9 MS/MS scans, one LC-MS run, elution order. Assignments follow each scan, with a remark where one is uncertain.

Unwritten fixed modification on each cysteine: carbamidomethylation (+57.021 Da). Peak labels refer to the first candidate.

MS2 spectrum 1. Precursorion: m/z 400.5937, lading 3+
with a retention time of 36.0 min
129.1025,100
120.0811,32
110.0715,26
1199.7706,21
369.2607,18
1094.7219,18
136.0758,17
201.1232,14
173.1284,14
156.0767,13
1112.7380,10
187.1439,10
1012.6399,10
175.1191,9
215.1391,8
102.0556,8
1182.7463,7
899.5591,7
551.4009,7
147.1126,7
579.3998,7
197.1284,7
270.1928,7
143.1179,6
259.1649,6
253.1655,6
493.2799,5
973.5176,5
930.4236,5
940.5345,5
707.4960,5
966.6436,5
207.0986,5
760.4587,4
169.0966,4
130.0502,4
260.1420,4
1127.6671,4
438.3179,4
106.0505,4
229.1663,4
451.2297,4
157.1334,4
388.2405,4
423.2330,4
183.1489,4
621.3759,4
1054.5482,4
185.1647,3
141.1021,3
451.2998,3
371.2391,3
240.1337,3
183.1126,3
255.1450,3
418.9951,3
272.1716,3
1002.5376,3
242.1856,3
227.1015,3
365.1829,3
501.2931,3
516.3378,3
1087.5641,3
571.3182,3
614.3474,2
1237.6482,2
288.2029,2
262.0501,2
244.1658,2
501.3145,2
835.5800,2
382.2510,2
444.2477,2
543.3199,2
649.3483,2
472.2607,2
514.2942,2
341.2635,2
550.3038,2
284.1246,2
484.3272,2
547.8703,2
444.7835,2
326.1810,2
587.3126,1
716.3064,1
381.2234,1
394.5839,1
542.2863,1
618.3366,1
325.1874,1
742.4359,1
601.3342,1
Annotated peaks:
106.0505: y1+ +S
365.1829: y3+ +MK
493.2799: y4+ +K
621.3759: y5+ +K
270.1928: b2+ +IR
369.2607: b3+ +V
579.3998: b5+ +PL
707.4960: b6+ +K
835.5800: b7+ +K
966.6436: b8+ +M
1094.7219: b9+ +K
547.8703: b9++
253.1655: b2-NH3+
341.2635: a3+
551.4009: a5+
394.5839: parent-H2O+++
1199.7706: parent+
Sequence: IRVPLKKMKS
Estimated probability: 90%

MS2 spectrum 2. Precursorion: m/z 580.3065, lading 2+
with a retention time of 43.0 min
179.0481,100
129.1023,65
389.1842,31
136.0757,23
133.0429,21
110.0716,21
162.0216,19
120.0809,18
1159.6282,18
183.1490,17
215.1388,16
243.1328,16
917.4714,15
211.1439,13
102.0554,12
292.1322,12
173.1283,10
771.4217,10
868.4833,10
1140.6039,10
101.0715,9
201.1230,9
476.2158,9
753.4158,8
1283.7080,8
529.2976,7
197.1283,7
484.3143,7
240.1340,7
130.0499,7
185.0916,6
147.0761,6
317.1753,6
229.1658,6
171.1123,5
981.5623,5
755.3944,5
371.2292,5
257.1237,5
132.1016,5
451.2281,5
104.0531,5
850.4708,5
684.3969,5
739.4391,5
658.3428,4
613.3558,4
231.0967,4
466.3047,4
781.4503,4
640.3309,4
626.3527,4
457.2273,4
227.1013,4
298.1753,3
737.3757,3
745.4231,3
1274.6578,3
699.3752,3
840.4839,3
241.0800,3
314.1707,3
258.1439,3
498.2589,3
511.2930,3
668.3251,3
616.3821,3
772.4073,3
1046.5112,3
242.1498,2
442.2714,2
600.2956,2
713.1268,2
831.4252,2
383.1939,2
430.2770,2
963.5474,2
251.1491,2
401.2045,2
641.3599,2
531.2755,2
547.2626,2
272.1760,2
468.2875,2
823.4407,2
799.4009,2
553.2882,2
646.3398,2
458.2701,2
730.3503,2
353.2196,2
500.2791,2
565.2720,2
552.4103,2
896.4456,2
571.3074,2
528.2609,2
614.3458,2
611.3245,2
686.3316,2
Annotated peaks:
179.0481: y1+ +C
292.1322: y2+ +I
389.1842: y3+ +P
476.2158: y4+ +S
547.2626: y5+ +A
917.4714: y8+ +KIE
1046.5112: y9+ +E
243.1328: b2+ +IE
371.2292: b3+ +K
484.3143: b4+ +I
613.3558: b5+ +E
684.3969: b6+ +A
771.4217: b7+ +S
868.4833: b8+ +P
981.5623: b9+ +I
353.2196: b3-H2O+
466.3047: b4-H2O+
298.1753: b5-H2O++
753.4158: b7-H2O+
850.4708: b8-H2O+
963.5474: b9-H2O+
215.1388: a2+
840.4839: a8+
571.3074: parent-H2O++
314.1707: int. IEA
401.2045: int. IEAS
102.0554: immonium E
133.0429: immonium C(cam)
Sequence: IEKIEASPIC
Estimated probability: 50%
Competing matches: IEKIEASPLC (50%)
The I/L forms fit the peaks equally well.

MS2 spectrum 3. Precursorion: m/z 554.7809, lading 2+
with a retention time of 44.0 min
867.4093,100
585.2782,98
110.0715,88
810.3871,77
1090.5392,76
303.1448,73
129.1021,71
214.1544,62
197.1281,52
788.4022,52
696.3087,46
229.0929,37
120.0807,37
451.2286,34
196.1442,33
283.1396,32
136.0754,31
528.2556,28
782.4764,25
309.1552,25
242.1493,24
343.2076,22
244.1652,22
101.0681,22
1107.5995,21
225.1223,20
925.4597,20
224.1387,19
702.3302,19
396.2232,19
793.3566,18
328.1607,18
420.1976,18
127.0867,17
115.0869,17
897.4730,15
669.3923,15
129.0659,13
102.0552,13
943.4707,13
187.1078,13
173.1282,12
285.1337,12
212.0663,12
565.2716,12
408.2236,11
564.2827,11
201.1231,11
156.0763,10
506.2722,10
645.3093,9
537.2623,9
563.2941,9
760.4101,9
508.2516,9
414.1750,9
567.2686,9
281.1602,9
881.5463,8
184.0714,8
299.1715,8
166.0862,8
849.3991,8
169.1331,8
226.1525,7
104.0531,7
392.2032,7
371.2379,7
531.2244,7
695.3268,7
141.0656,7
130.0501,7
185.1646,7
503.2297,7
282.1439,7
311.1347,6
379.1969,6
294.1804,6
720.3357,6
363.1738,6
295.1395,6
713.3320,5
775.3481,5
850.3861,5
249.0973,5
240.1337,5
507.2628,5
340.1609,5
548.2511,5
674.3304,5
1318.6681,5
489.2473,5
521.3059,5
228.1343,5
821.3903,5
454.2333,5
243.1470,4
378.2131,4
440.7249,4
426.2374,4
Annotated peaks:
166.0862: y1+ +F
303.1448: y2+ +H
528.2556: y4+ +PQ
585.2782: y5+ +G
713.3320: y6+ +Q
810.3871: y7+ +P
867.4093: y8+ +G
242.1493: b2+ +QL
299.1715: b3+ +G
396.2232: b4+ +P
943.4707: b9+
285.1337: y2-H2O+
414.1750: y3-NH3+
696.3087: y6-NH3+
793.3566: y7-NH3+
850.3861: y8-NH3+
224.1387: b2-H2O+
225.1223: b2-NH3+
281.1602: b3-H2O+
282.1439: b3-NH3+
378.2131: b4-H2O+
379.1969: b4-NH3+
506.2722: b5-H2O+
563.2941: b6-H2O+
788.4022: b8-H2O+
925.4597: b9-H2O+
214.1544: a2+
283.1396: int. GPQ
340.1609: int. GPQG
363.1738: int. PQH
420.1976: int. GPQH
508.2516: int. PQGPQ
645.3093: int. PQGPQH
110.0715: immonium H
120.0807: immonium F
Sequence: QLGPQGPQHF
Estimated probability: 99%

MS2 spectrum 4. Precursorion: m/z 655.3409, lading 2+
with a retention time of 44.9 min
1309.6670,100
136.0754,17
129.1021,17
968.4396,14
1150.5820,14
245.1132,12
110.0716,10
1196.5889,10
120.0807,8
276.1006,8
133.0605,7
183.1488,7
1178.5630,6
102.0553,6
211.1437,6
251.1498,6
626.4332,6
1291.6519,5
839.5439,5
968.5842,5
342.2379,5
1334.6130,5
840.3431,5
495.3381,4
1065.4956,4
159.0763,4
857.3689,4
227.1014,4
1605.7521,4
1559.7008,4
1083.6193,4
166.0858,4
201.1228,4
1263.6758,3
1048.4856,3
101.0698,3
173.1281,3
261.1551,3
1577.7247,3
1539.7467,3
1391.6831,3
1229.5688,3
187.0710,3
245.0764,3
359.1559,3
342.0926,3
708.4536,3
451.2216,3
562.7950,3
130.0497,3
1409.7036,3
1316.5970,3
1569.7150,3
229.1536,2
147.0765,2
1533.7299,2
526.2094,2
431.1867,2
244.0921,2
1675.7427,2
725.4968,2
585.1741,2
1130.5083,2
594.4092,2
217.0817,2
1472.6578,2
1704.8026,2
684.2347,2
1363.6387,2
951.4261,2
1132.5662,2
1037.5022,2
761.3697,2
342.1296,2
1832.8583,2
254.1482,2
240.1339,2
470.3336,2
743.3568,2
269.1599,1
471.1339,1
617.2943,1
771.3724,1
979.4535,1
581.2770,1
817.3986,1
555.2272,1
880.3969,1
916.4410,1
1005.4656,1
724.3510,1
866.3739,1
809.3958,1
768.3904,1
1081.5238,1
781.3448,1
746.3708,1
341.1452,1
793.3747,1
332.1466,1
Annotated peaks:
342.2379: y3+ +PLL
470.3336: y4+ +K
626.4332: y5+ +R
725.4968: y6+ +V
839.5439: y7+ +N
968.5842: y8+ +E
1083.6193: y9+ +D
342.0926: b3+ +[Gln->pyro-Glu]-QDD
471.1339: b4+ +E
585.1741: b5+ +N
684.2347: b6+ +V
840.3431: b7+ +R
968.4396: b8+ +K
1065.4956: b9+ +P
1178.5630: b10+ +L
951.4261: b8-NH3+
581.2770: b10-NH3++
1037.5022: a9+
1150.5820: a10+
1309.6670: parent+
101.0698: immonium Q
102.0553: immonium E
Sequence: [Gln->pyro-Glu]-QDDENVRKPLL
Estimated probability: 99%

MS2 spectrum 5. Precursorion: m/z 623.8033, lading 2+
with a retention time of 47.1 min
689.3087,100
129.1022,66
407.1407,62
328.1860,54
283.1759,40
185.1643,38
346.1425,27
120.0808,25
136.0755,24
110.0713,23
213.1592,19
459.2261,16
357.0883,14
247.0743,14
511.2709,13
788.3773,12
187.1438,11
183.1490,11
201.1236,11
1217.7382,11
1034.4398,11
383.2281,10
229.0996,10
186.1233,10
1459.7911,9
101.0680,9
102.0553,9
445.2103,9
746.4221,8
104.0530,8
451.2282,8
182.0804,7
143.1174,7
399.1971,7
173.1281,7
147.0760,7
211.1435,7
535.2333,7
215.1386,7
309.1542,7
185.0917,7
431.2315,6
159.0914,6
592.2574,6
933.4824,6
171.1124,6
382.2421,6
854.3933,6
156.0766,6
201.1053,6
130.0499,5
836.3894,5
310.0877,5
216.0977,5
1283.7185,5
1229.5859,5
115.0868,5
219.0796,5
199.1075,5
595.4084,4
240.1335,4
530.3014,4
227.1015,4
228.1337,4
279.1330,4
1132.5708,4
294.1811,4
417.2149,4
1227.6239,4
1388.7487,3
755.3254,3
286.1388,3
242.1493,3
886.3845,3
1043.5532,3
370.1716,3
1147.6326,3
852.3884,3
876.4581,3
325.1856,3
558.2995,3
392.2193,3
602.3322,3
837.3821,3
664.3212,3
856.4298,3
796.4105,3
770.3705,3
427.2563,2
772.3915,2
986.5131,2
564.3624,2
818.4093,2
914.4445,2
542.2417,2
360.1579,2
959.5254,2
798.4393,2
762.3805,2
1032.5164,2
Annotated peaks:
310.0877: y2+ +MC
407.1407: y3+ +P
535.2333: y4+ +K
592.2574: y5+ +G
689.3087: y6+ +P
788.3773: y7+ +V
1034.4398: y9+ +DM
213.1592: b2+ +IV
328.1860: b3+ +D
459.2261: b4+ +M
558.2995: b5+ +V
185.1643: a2+
431.2315: a4+
530.3014: a5+
283.1759: int. PGK
346.1425: int. VDM
382.2421: int. VPGK
445.2103: int. VDMV
511.2709: int. PGKPM
104.0530: immonium M
Sequence: IVDMVPGKPMC
Estimated probability: 99%

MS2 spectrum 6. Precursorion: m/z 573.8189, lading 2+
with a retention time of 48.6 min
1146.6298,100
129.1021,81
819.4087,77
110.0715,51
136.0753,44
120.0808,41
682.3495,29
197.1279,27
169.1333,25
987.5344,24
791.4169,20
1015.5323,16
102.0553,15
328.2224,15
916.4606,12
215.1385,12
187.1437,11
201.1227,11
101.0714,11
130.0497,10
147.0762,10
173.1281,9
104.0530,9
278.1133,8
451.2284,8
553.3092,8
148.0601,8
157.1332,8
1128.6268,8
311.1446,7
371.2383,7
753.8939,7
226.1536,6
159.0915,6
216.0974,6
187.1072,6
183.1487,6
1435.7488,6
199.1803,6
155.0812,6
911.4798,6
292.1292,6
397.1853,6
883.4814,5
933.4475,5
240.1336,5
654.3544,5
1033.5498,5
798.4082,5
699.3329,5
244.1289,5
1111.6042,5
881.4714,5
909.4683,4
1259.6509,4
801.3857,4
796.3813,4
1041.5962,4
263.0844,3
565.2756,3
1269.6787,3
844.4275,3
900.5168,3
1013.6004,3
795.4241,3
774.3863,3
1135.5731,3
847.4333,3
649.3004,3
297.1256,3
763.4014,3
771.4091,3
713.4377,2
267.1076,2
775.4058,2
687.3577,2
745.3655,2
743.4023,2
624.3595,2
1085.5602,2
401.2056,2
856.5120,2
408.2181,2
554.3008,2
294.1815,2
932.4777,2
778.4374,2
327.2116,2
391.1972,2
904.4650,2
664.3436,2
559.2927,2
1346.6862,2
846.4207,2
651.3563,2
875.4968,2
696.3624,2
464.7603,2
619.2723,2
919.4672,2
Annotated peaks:
682.3495: y6+
819.4087: y7+ +H
215.1385: b2+ +TL
328.2224: b3+ +I
916.4606: b8+
1015.5323: b9+ +V
664.3436: y6-H2O+
401.2056: y7-H2O++
197.1279: b2-H2O+
187.1437: a2+
987.5344: a9+
1146.6298: parent+
102.0553: immonium E
110.0715: immonium H
Sequence: TLIHHNEAVL
Estimated probability: 70%

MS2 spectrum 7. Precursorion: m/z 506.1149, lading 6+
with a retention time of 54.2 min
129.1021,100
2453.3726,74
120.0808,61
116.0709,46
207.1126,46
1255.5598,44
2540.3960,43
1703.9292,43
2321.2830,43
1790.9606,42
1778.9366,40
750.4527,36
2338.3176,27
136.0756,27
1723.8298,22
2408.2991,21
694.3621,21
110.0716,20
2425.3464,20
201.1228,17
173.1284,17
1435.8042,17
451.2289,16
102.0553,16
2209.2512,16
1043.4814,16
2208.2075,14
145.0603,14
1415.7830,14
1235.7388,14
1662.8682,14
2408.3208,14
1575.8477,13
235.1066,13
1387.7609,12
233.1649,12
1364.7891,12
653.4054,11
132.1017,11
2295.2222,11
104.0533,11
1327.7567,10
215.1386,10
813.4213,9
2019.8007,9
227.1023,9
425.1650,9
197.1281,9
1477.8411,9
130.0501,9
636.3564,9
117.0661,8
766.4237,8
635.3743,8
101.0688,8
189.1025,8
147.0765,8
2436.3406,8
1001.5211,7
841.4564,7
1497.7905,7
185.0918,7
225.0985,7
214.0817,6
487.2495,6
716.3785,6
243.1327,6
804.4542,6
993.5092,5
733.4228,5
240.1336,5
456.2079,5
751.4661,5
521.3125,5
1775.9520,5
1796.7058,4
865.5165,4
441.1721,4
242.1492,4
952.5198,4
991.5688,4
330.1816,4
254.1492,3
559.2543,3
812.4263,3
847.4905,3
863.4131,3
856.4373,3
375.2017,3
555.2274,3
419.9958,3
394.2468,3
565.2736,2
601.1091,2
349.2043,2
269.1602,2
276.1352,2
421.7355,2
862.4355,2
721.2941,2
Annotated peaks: none made
Sequence: no confident match

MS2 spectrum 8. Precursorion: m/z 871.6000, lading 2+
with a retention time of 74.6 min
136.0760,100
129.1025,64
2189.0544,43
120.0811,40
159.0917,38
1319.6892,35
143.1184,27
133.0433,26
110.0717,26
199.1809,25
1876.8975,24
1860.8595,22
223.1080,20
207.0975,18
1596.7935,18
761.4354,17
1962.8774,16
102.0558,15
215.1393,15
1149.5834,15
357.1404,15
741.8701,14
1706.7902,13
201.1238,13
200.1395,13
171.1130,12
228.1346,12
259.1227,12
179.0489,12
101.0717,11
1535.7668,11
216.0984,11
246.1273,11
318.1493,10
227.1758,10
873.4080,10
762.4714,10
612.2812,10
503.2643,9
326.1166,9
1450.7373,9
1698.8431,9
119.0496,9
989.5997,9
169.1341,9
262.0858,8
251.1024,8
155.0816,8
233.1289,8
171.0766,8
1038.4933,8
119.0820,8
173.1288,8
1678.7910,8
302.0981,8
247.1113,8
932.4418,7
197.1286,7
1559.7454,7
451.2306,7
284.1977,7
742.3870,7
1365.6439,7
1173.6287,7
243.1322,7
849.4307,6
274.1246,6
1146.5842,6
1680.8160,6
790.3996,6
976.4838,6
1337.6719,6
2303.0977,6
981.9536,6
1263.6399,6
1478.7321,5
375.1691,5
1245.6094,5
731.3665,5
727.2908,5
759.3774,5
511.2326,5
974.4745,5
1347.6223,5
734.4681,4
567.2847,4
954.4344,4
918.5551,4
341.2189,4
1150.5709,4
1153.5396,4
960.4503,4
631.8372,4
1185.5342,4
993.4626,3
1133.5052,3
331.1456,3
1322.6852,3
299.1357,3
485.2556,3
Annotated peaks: none made
Sequence: unassigned

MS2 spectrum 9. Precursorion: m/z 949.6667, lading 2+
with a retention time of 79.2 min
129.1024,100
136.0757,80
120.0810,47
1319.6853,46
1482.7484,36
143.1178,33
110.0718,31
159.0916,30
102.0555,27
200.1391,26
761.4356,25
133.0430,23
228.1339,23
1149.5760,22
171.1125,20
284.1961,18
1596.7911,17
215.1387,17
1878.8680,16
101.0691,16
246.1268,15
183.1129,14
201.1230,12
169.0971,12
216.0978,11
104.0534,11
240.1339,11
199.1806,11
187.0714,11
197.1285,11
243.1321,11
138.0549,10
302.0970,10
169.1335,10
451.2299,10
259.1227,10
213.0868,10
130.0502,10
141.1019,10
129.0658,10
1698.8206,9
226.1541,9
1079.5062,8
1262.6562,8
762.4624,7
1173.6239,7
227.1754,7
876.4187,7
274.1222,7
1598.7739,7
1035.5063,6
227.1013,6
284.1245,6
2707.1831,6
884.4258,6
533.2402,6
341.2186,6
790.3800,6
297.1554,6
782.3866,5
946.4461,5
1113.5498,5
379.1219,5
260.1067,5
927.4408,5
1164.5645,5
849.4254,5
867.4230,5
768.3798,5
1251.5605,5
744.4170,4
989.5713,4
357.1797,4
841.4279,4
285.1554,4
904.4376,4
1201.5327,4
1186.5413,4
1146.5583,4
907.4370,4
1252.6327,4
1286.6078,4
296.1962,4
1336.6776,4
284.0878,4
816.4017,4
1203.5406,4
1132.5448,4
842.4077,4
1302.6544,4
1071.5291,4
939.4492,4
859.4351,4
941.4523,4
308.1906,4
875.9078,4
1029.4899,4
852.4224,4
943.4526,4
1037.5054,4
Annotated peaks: none made
Sequence: unassigned

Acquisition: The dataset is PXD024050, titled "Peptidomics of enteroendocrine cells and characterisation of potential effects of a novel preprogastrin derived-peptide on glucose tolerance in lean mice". Taxon: Mus musculus. The workflow contained no protease digestion step. Which instrument? Q Exactive.